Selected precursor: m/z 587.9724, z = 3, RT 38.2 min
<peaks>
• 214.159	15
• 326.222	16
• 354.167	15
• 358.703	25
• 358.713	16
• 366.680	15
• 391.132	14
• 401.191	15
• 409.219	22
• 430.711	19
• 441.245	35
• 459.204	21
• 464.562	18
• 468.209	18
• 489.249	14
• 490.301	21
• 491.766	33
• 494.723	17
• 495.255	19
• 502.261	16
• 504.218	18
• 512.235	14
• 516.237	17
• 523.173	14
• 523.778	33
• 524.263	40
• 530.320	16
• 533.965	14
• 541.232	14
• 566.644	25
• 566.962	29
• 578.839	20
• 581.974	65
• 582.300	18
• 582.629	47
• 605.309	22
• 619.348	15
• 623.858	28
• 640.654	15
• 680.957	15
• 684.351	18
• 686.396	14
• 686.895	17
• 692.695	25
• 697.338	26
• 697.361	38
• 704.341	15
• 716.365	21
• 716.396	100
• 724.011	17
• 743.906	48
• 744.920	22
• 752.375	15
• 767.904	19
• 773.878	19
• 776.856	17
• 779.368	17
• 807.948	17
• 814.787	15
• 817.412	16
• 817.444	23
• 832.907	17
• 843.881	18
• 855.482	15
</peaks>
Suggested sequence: M(+15.99)QDLEAKLTPETLTR [0.99]
Chemical formula: C74H128N20O27S
Precursor mass error: -1.4 ppm
Bonds covered: 8 of 14
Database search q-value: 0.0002
Measured neutral mass: 1760.895 Da
Order not shown by the fragments: E5-L8, T12-R15
Peak labels:
<peaks>
• 214.159	15 "unknown"
• 326.222	16 "unknown"
• 354.167	15 "unknown"
• 358.703	25 "y6++"
• 358.713	16 "unknown"
• 366.680	15 "unknown"
• 391.132	14 "b3"
• 401.191	15 "unknown"
• 409.219	22 "y7++"
• 430.711	19 "unknown"
• 441.245	35 "unknown"
• 459.204	21 "unknown"
• 464.562	18 "unknown"
• 468.209	18 "unknown"
• 489.249	14 "unknown"
• 490.301	21 "y4"
• 491.766	33 "unknown"
• 494.723	17 "unknown"
• 495.255	19 "unknown"
• 502.261	16 "unknown"
• 504.218	18 "b4"
• 512.235	14 "unknown"
• 516.237	17 "unknown"
• 523.173	14 "unknown"
• 523.778	33 "unknown"
• 524.263	40 "unknown"
• 530.320	16 "unknown"
• 533.965	14 "unknown"
• 541.232	14 "unknown"
• 566.644	25 "parent-CH4SO+++"
• 566.962	29 "unknown"
• 578.839	20 "unknown"
• 581.974	65 "parent-H2O+++"
• 582.300	18 "parent-NH3+++"
• 582.629	47 "unknown"
• 605.309	22 "unknown"
• 619.348	15 "y5"
• 623.858	28 "unknown"
• 640.654	15 "unknown"
• 680.957	15 "unknown"
• 684.351	18 "unknown"
• 686.396	14 "y12++"
• 686.895	17 "y12++ iso1"
• 692.695	25 "unknown"
• 697.338	26 "unknown"
• 697.361	38 "unknown"
• 704.341	15 "unknown"
• 716.365	21 "unknown"
• 716.396	100 "y6"
• 724.011	17 "unknown"
• 743.906	48 "y13++"
• 744.920	22 "unknown"
• 752.375	15 "unknown"
• 767.904	19 "unknown"
• 773.878	19 "unknown"
• 776.856	17 "unknown"
• 779.368	17 "unknown"
• 807.948	17 "y14++"
• 814.787	15 "unknown"
• 817.412	16 "unknown"
• 817.444	23 "y7"
• 832.907	17 "unknown"
• 843.881	18 "unknown"
• 855.482	15 "unknown"
</peaks>

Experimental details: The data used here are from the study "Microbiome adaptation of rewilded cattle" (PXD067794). organism=Bos taurus. The sample: material: feces; setting: rewilded free-ranging herd, forest and coastal foraging; extract: microbial cell protein, in-gel tryptic digest. Peptides were produced with trypsin as the protease. Run on timsTOF Pro.